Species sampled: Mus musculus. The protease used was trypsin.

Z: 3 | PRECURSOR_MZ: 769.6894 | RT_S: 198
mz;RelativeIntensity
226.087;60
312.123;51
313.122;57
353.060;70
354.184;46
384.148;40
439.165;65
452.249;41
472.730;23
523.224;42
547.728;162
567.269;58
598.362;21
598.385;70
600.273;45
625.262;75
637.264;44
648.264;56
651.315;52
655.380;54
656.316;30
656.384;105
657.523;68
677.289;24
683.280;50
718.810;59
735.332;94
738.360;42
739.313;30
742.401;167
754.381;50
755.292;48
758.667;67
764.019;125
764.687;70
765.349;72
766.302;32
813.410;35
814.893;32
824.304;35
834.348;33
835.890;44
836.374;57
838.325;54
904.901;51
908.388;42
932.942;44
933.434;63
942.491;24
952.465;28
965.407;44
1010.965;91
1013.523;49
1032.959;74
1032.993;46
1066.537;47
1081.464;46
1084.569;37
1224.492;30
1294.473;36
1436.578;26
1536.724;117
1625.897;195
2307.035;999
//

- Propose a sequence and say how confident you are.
  1. NQEAGHEAAGEEAAEASGPPEKK (firm)

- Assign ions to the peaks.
  internal PPEK: 452.25
b11(2+): 547.73
y5: 598.36
b6: 637.26
y6: 655.38
b14(2+): 683.28
y7: 742.40
p-17(3+): 764.02
b7: 766.30
y17(2+): 835.89
b9: 908.39
y19(2+): 932.94
y9: 942.49
b10: 965.41
y10: 1013.52
y21(2+): 1032.99
y11-18: 1066.54
y11: 1084.57
p: 2307.04

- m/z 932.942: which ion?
  The ion at m/z 932.942 is y19(2+), corresponding to the last 19 residues (GHEAAGEEAAEASGPPEKK), charge 2+.

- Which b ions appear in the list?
  b6, b7, b9, b10, b11 and b14.